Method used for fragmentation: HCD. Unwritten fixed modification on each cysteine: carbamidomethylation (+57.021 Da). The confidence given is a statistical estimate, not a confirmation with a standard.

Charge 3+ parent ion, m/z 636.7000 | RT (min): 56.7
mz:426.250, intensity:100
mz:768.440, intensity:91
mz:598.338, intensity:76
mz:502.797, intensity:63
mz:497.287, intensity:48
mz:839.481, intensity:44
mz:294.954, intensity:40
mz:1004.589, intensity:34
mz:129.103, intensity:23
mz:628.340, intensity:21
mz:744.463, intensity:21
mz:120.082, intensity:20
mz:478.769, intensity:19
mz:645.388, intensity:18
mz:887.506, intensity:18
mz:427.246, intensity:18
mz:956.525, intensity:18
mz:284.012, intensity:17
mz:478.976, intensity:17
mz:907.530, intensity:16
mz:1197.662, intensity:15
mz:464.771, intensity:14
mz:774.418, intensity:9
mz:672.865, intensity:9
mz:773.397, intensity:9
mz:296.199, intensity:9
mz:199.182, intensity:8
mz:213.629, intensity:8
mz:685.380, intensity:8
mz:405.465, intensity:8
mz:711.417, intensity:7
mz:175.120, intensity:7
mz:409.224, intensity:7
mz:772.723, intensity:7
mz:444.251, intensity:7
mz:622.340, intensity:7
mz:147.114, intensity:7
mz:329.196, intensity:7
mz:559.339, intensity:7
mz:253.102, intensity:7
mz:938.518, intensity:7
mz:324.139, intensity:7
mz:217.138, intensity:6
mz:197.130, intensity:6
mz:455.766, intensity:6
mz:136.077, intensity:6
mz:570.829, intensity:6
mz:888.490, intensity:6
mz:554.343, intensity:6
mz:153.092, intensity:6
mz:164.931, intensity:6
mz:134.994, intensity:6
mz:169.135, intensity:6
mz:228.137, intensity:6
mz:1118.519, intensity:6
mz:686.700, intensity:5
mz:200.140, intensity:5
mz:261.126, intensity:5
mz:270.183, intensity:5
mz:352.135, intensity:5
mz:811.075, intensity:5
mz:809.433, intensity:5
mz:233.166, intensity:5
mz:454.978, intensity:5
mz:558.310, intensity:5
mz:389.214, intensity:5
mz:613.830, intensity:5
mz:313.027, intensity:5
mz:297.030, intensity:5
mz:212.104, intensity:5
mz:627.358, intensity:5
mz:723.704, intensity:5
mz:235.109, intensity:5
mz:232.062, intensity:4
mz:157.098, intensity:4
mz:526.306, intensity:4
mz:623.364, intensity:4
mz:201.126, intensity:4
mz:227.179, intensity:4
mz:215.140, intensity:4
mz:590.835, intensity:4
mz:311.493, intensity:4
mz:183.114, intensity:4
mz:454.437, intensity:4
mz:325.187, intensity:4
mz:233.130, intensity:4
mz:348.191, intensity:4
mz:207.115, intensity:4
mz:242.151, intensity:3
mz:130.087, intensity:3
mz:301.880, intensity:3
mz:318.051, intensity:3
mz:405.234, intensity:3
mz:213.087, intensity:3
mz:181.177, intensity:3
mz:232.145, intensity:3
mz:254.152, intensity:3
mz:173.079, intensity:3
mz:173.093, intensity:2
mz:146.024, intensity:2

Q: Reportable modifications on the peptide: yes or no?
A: None.

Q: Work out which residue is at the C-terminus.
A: Arginine, i.e. R.

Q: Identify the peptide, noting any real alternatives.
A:
1. PNSKPVVSFIAGLTAPPGR [0.99]

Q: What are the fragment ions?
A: 175.120 = y(1) +R; 232.145 = y(2) +G; 329.196 = y(3) +P; 426.250 = y(4) +P; 213.629 = y(4)^2; 497.287 = y(5) +A; 598.338 = y(6) +T; 711.417 = y(7) +L; 768.440 = y(8) +G; 839.481 = y(9) +A; 212.104 = b(2) +PN; 623.364 = b(6); 405.234 = b(8)^2 +VS; 956.525 = b(9) +F; 478.769 = b(9)^2; 570.829 = b(11)^2 +IA; 1197.662 = b(12) +G; 409.224 = b(4)-18; 938.518 = b(9)-18; 526.306 = b(10)-18^2; 590.835 = b(12)-17^2; 169.135 = PV-28 internal; 173.093 = TA internal; 197.130 = PV internal; 207.115 = SF-28 internal; 215.140 = LT internal; 235.109 = SF internal; 242.151 = IAG internal; 296.199 = PVV internal; 120.082 = immonium F

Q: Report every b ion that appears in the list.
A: b2, b6, b8, b9, b11 and b12.

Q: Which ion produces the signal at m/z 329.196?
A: The ion y(3) gives the peak at m/z 329.196; it corresponds to the last 3 residues (PGR), charge 1+.

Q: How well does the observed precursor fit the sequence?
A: The deviation from the calculated m/z of 636.6949 is +8.0 ppm.